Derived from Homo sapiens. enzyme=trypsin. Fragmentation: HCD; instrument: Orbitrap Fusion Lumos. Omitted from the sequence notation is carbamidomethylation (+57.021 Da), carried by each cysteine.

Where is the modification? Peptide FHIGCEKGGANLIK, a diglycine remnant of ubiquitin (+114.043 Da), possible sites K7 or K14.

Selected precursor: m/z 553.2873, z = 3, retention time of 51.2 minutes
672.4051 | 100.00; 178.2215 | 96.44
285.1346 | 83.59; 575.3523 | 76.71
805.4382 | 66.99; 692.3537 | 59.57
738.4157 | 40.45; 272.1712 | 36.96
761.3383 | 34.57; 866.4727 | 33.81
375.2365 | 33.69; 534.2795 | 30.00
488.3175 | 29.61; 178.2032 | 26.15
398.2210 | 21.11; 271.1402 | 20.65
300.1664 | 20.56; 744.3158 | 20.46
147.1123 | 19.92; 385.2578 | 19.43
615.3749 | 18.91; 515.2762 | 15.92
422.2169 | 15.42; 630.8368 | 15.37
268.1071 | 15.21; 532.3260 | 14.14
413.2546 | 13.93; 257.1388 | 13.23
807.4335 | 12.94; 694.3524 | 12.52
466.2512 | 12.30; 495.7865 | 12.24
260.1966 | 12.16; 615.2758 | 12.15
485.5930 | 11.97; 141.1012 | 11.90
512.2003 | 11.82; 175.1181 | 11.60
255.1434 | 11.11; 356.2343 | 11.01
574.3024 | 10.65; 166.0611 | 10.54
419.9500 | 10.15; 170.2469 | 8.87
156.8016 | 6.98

The position is K7, as in FHIGCEK[+114.0429]GGANLIK. Looking at y1+ at 147.1123, y2+ at 260.1966 and y6+ at 615.3749, the match is with K7, not with K14.

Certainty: secure
Assigned peaks: 147.1123 -> y1+ +K, 260.1966 -> y2+ +I, 615.3749 -> y6+, 672.4051 -> y7+ +G, 285.1346 -> b2+ +FH, 398.2210 -> b3+ +I, 615.2758 -> b5+ +GC, 744.3158 -> b6+ +E, 257.1388 -> a2+